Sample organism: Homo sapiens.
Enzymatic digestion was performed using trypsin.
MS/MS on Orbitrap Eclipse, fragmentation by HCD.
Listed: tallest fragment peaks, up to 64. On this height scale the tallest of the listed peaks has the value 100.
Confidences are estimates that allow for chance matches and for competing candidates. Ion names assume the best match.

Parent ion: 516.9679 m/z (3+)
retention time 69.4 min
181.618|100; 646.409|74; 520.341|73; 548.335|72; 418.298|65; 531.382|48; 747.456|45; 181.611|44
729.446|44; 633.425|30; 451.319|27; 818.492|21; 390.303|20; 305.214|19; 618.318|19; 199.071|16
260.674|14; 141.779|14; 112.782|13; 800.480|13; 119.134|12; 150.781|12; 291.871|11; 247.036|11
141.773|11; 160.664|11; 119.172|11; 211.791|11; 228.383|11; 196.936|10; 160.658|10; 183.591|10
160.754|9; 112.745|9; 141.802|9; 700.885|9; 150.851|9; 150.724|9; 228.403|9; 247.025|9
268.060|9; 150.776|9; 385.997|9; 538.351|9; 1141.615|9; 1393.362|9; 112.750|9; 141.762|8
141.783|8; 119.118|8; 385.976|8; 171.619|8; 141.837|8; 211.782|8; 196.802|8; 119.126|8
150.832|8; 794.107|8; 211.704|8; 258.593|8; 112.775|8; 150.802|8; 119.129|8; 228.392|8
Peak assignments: 646.409: b3, 520.341: y2-H3PO4, 418.298: b1, 531.382: b2, 747.456: b4, 729.446: b4-H2O, 633.425: y3-H3PO4, 451.319: y1, 818.492: b5, 390.303: a1, 305.214: intact tag, 618.318: y2, 260.674: y2-H3PO4^2, 800.480: b5-H2O
First choice: [+304.2071]-ILDTALS[+79.9663]K[+304.2071] - 99%
Mods: a TMTpro tag on the N-terminus, phosphorylation on S7 and a TMTpro tag on K8
Formula: C54[13C]14H120N11[15N]4O22P
Calculated mass: 1547.8821 Da
Bond coverage: 7 of 7
Taxon: Homo sapiens
Measured neutral mass: 1547.882 Da
Order not fixed by the main ion series: none